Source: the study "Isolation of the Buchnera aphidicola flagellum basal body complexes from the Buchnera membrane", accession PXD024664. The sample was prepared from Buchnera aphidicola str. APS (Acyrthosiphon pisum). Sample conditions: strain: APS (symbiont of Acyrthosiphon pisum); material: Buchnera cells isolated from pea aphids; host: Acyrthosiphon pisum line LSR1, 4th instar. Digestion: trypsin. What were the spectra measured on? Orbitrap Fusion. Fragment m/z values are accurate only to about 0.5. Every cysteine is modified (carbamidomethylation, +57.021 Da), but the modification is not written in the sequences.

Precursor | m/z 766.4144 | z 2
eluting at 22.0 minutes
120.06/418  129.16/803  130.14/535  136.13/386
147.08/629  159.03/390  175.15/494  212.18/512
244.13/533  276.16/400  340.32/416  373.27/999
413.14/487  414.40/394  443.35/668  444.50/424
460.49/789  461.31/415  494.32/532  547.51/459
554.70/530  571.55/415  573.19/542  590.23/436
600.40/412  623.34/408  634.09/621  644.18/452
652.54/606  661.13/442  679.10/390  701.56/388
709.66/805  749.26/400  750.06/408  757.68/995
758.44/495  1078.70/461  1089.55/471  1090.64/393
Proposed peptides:
- NPNQGIVHVISPEK [0.99]
Intensity explained: 38%
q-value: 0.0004
Stretches of unproven order: N3-Q4, G5-V9
Interpreted peaks: y3 373.27 | precursor-H2O 2+ 757.68 | y13 2+ 709.66 | y1-H2O 129.16 | y4 460.49 | y1 147.08 | y5 573.19 | b5-NH3 494.32 | b2 212.18 | y10 1078.70 | y12 2+ 661.13 | y2 276.16